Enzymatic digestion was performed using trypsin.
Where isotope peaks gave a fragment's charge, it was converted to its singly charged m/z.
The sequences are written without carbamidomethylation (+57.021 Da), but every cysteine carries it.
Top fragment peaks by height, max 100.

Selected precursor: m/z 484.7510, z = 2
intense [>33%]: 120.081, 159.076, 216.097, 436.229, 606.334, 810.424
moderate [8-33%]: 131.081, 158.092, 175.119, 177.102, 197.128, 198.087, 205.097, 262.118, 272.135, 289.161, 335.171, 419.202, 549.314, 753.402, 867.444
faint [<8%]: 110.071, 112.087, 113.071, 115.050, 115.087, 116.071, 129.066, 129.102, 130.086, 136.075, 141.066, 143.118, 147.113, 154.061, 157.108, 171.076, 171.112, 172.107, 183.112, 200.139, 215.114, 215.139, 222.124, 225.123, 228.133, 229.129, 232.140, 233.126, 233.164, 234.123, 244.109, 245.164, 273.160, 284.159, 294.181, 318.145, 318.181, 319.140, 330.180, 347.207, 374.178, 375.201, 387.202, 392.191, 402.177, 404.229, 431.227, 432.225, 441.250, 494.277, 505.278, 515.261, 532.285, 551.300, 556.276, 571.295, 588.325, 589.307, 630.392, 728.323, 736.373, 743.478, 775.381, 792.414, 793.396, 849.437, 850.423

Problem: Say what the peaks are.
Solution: y1 +R = 175.119 | y2 +G = 232.140 | y3 +G = 289.161 | y4 +F = 436.229 | y5 +L = 549.314 | y6 +G = 606.334 | y7 +F = 753.402 | y8 +G = 810.424 | y9 +G = 867.444 | b2 +TG = 159.076 | b3 +G = 216.097 | y1-H2O = 157.108 | y1-NH3 = 158.092 | y2-NH3 = 215.114 | y3-NH3 = 272.135 | y4-NH3 = 419.202 | y5-NH3 = 532.285 | y6-NH3 = 589.307 | y7-NH3 = 736.373 | y8-NH3 = 793.396 | y9-NH3 = 850.423 | b2-H2O = 141.066 | b3-H2O = 198.087 | b5-H2O = 402.177 | b6-H2O = 515.261 | a2 = 131.081 | GG internal = 115.050 | GL-CO internal = 143.118 | GL internal = 171.112 | GF-CO internal = 177.102 | GF internal = 205.097 | GGF internal = 262.118 | FGL internal = 318.181 | GGFG internal = 319.140 | GFGL internal = 375.201 | immonium R-NH3 = 112.087 | immonium F = 120.081

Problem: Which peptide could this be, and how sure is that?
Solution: TGGFGLFGGR
Certainty: almost certain, 99%
Not ruled out: n/a

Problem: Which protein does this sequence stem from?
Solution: Protein 4.1 homolog isoform X1 (LOC118277426, A0A9R0DGM8, Spodoptera frugiperda), residues 482 to 491 (shared; other genes: 1).

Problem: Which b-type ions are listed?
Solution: b2 and b3.